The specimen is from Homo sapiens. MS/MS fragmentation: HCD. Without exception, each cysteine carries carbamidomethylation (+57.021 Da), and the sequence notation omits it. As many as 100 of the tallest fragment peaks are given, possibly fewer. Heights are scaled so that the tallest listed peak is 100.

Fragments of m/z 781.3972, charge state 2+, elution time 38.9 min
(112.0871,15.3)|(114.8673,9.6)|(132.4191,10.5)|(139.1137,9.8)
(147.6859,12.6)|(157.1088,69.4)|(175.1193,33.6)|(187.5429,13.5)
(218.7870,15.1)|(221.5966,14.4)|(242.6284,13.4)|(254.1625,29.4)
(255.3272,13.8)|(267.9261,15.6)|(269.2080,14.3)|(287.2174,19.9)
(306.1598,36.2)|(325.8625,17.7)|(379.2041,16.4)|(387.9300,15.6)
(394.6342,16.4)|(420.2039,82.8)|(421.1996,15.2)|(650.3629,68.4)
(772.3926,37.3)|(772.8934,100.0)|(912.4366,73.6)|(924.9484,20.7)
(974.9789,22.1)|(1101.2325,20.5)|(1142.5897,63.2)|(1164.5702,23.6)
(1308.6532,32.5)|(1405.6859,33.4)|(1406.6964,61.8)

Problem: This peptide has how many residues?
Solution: 13 residues in total.

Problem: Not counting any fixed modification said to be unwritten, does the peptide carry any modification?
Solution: None.

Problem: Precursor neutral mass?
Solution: 1560.780 Da, obtained as 2 × (m/z − 1.00728).

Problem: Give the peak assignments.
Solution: 112.0871: R-NH3 immonium, 157.1088: y(1)-H2O+, 175.1193: y(1)+, 254.1625: b(2)+, 306.1598: y(2)+, 420.2039: y(3)+, 650.3629: b(6)+, 772.3926: precursor-H2O++, 912.4366: y(7)+, 1142.5897: b(10)+, 1405.6859: y(12)+

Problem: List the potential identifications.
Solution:
- RPAPVEISYENMR (0.99)

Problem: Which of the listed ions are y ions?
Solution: y1, y2, y3, y7 and y12.